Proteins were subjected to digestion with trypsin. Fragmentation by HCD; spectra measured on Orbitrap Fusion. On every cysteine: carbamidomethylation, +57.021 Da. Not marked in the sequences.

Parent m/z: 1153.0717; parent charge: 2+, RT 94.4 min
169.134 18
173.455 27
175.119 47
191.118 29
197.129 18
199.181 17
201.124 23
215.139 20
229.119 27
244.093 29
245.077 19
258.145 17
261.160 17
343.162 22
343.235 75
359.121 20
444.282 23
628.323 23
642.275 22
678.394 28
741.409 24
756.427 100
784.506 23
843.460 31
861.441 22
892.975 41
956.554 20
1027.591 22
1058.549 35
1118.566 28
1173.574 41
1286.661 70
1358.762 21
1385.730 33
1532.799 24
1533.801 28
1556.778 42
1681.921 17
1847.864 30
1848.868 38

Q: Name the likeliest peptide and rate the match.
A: LDENSTLFVLDNTSPNTTPVK (high)

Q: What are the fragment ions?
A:
| m/z | ion |
|---|---|
| 343.235 | y3 |
| 444.282 | y4 |
| 756.427 | y7 |
| 843.460 | y8 |
| 1058.549 | y10 |
| 1173.574 | y11 |
| 1286.661 | y12 |
| 1385.730 | y13 |
| 1532.799 | y14 |
| 229.119 | b2 |
| 642.275 | b6-H2O |
| 201.124 | a2 |
| 169.134 | int. PV-CO |
| 197.129 | int. PV |
| 215.139 | int. TL |
| 244.093 | int. EN |
| 245.077 | int. DE |
| 261.160 | int. LF |
| 343.162 | int. LDN |
| 359.121 | int. DEN |
| 1533.801 | y14 isotope |

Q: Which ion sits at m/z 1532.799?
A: The ion y14 accounts for m/z 1532.799: the last 14 residues (FVLDNTSPNTTPVK), charge 1+.

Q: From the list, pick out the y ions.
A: y3, y4, y7, y8, y10, y11, y12, y13 and y14.